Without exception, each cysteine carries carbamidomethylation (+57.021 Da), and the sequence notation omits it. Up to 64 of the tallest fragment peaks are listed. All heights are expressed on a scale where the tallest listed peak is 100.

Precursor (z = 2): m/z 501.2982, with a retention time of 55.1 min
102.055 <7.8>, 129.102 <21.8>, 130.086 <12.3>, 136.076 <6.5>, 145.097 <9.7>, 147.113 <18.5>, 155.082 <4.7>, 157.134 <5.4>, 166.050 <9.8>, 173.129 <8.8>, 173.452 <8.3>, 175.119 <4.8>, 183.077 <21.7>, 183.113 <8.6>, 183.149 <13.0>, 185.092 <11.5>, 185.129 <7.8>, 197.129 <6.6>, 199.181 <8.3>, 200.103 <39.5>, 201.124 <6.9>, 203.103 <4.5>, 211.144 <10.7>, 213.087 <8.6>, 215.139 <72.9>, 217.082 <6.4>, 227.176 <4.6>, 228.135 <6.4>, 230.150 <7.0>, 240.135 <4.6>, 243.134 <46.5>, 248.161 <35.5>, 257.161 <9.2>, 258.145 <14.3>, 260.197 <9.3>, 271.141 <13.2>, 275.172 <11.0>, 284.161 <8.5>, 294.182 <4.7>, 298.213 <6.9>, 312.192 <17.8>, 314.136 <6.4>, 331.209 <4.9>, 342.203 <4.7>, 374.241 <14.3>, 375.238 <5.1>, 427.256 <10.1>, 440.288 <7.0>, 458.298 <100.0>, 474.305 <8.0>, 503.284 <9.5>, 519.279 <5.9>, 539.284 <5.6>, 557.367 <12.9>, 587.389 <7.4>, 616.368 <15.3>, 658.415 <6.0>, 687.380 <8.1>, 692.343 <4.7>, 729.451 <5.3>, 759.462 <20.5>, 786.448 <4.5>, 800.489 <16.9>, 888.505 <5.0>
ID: LETTVPITK
ID confidence: 0.99
Competing matches: nothing close
Mods: none
Chemical formula: C45H80N10O15
Error: +1.4 ppm
Intensity explained: 56%
Backbone bonds with an ion: 7 of 8
Precursor neutral mass: 1000.582 Da
Stretches of unproven order: P6-I7
Fragment ions: 147.113 (y_1+), 248.161 (y_2+), 458.298 (y_4+), 557.367 (y_5+), 658.415 (y_6+), 759.462 (y_7+), 888.505 (y_8+), 243.134 (b_2+), 129.102 (y_1-H2O+), 130.086 (y_1-NH3+), 230.150 (y_2-H2O+), 440.288 (y_4-H2O+), 215.139 (a_2+), 173.129 (internal TV-CO), 183.113 (internal TV-H2O), 183.149 (internal PI-CO), 185.092 (internal TT-H2O), 197.129 (internal VP), 201.124 (internal TV), 203.103 (internal TT), 211.144 (internal PI), 294.182 (internal PIT-H2O), 312.192 (internal PIT), 102.055 (E immonium)

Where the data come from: The specimen is from Fusobacterium nucleatum subsp. nucleatum ATCC 23726. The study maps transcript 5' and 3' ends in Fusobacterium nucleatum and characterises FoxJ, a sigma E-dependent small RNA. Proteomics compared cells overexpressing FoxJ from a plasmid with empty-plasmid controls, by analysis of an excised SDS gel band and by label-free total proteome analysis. Sample conditions: strain: ATCC 23726; material: cells; genome: NZ_CP028109.1. The protein sample was treated with trypsin for digestion. The spectra come from Orbitrap Fusion, and fragmentation was by HCD.